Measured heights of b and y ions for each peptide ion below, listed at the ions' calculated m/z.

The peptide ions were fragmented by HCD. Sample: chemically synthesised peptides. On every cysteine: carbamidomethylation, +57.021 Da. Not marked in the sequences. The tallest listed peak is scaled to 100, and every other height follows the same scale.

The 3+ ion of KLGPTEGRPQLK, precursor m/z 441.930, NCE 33
```
  147.113=28 = y1
  242.186=8 = b2
  260.197=11 = y2
  299.208=4 = b3
  349.719=11 = y6^2+
  414.240=2 = y7^2+
  464.764=9 = y8^2+
  485.308=14 = y4
  497.308=1 = b5
  513.291=58 = y9^2+
  532.796=28 = b10^2+
  541.801=100 = y10^2+
  589.338=5 = b11^2+
  598.343=25 = y11^2+
  641.409=2 = y5
  698.431=36 = y6
  827.473=35 = y7
  928.521=54 = y8
  1025.574=6 = y9
  1064.585=1 = b10
  1082.595=8 = y10
```

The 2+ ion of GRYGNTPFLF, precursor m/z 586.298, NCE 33
```
  166.086=26 = y1
  214.130=2 = b2
  279.170=21 = y2
  325.156=2 = b6^2+
  373.683=13 = b7^2+
  447.217=6 = b8^2+
  503.759=3 = b9^2+
  523.292=4 = y4
  548.258=8 = b5
  649.305=35 = b6
  746.358=1 = b7
  893.426=100 = b8
  1006.510=20 = b9
```

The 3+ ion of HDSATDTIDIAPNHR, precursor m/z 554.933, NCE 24
```
  175.119=5 = y1
  253.093=8 = b2
  262.140=27 = y4^2+
  297.659=22 = y5^2+
  312.178=2 = y2
  354.201=14 = y6^2+
  364.646=15 = b7^2+
  411.162=4 = b4
  411.714=17 = y7^2+
  421.188=16 = b8^2+
  426.221=3 = y3
  468.257=7 = y8^2+
  478.701=22 = b9^2+
  512.210=4 = b5
  518.780=4 = y9^2+
  523.274=100 = y4
  535.243=15 = b10^2+
  570.762=7 = b11^2+
  576.294=1 = y10^2+
  594.311=49 = y5
  627.237=15 = b6
  705.852=5 = y13^2+
  707.395=15 = y6
  728.285=30 = b7
  744.839=3 = b14^2+
  763.366=4 = y14^2+
  822.422=32 = y7
  841.369=6 = b8
  935.506=2 = y8
  956.396=38 = b9
  1069.480=4 = b10
  1140.517=3 = b11
```

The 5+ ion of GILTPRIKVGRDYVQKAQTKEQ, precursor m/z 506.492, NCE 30
```
  147.076=23 = y1
  276.119=4 = y2
  317.164=2 = y5^2+
  319.703=3 = b6^2+
  352.682=2 = y6^2+
  397.928=1 = b11^3+
  404.214=6 = y3
  408.219=1 = y10^3+
  416.730=5 = y7^2+
  436.270=3 = b12^3+
  440.292=100 = b8^2+
  480.759=2 = y8^2+
  489.827=2 = b9^2+
  490.624=1 = b13^3+
  505.262=15 = y4
  517.602=6 = y13^3+
  523.647=3 = b14^3+
  530.293=2 = y9^2+
  550.625=27 = y14^3+
  566.333=8 = b15^3+
  593.323=58 = y15^3+
  609.032=4 = b16^3+
  611.825=5 = y10^2+
  631.018=20 = y16^3+
  633.320=11 = y5
  675.397=2 = b18^3+
  704.357=15 = y6
  735.433=2 = b13^2+
  751.482=10 = b7
  775.900=3 = y13^2+
  784.967=5 = b14^2+
  825.434=9 = y14^2+
  832.452=5 = y7
  848.996=3 = b15^2+
  889.481=11 = y15^2+
  946.023=2 = y16^2+
  960.511=1 = y8
```

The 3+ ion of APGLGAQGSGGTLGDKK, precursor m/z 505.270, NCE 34
```
  138.108=1 = y2^2+
  147.113=23 = y1
  169.097=29 = b2
  224.132=2 = y4^2+
  226.119=38 = b3
  275.208=100 = y2
  280.674=12 = y5^2+
  331.198=7 = y6^2+
  339.203=13 = b4
  359.708=10 = y7^2+
  388.219=16 = y8^2+
  390.235=10 = y3
  396.224=47 = b5
  431.735=14 = y9^2+
  447.256=92 = y4
  460.246=15 = y10^2+
  467.261=28 = b6
  524.275=30 = y11^2+
  559.794=10 = y12^2+
  560.340=55 = y5
  588.304=45 = y13^2+
  595.320=12 = b7
  644.846=15 = y14^2+
  652.341=16 = b8
  661.388=21 = y6
  673.357=58 = y15^2+
  718.409=29 = y7
  721.884=22 = y16^2+
  739.373=4 = b9
  775.431=70 = y8
  796.395=3 = b10
  853.416=6 = b11
  862.463=26 = y9
  919.484=65 = y10
  954.464=5 = b12
  1047.543=8 = y11
  1118.580=2 = y12
  1175.601=7 = y13
```

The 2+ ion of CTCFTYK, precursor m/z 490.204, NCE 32
```
  147.113=71 = y1
  262.086=30 = b2
  310.176=42 = y2
  359.665=6 = y5^2+
  411.224=41 = y3
  422.116=11 = b3
  558.292=38 = y4
  569.185=3 = b4
  718.323=100 = y5
  819.371=44 = y6
```

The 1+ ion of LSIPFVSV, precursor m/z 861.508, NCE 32
```
  201.123=5 = b2
  205.118=10 = y2
  304.187=16 = y3
  411.260=3 = b4
  451.255=5 = y4
  548.308=100 = y5
  558.329=3 = b5
  657.397=2 = b6
  661.392=7 = y6
```